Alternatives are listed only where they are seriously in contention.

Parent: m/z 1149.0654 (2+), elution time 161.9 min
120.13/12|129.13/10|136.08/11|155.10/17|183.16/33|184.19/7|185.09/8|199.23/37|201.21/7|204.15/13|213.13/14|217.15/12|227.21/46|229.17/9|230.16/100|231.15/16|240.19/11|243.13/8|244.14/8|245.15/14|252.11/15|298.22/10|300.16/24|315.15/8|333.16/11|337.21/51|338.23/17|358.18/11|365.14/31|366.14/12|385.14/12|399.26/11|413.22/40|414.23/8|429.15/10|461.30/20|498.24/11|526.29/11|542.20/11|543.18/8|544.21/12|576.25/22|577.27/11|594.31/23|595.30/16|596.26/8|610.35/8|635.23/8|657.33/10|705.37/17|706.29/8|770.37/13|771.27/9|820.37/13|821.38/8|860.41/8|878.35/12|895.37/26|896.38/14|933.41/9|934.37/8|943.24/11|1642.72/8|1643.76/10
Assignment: ILADLEDYLNELW(+3.99)EDKEGK 90%
Modified residues: oxidation to kynurenine on W13
Elemental formula: C102H157N23O37
Calculated mass: 2296.1111 Da
Intensity explained: 39%
Bond coverage: 13 of 18
Protein: Eukaryotic translation initiation factor 3 subunit C (Eif3c, Q8R1B4)
Taxon: Mus musculus
Neutral mass: 2296.116 Da
Annotated peaks: y1-H2O 129.13; Y immonium 136.08; a2 199.23; y2 204.15; b2 227.21; b3 298.22; y3-H2O 315.15; y3 333.16; b4 413.22; b4 M+1 414.23; y4 461.30; a5 498.24; b5 526.29; y5 576.25; y5 M+1 577.27; y6 705.37; y6 M+1 706.29; b7 770.37; y7-NH3 878.35; y7 895.37; y7 M+1 896.38; b8 933.41; y15++ 943.24; y13 1642.72; y13 M+1 1643.76

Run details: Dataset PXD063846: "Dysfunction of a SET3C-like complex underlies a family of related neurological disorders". Sample organism: Mus musculus. The peptides result from digestion with trypsin. Which fragmentation method? HCD. MS2 resolution: low (0.5 m/z tolerance).